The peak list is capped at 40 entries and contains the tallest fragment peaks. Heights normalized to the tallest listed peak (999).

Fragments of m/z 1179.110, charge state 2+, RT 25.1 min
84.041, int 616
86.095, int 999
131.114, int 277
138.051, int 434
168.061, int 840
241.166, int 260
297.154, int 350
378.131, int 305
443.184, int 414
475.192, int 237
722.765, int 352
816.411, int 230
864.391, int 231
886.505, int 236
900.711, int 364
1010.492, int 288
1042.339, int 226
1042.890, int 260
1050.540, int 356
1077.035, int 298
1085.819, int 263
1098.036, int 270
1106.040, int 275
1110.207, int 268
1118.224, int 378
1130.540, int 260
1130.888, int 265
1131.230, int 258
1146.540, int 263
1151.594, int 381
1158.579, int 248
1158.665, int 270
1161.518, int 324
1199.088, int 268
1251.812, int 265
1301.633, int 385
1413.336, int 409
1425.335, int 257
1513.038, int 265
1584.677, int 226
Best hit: GKETEFSVDVSEYLGPLLFVK - 60%; or TFIDSLVNFEKMRMIANTAR - 5%
The evidence is split between these peptides.
Interpreted peaks for the first candidate:
86.095	imm. L/I
297.154	b3-18

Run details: The sample was taken from Sus scrofa domesticus. Experimental condition: strain: Large White x Landrace crossbred sows; time: day 6 after onset of estrus or insemination; method: Agilent 6550 Q-TOF, reversed-phase C18, positive ESI, auto MS/MS. Digestion was done with trypsin. Method used for fragmentation: CID.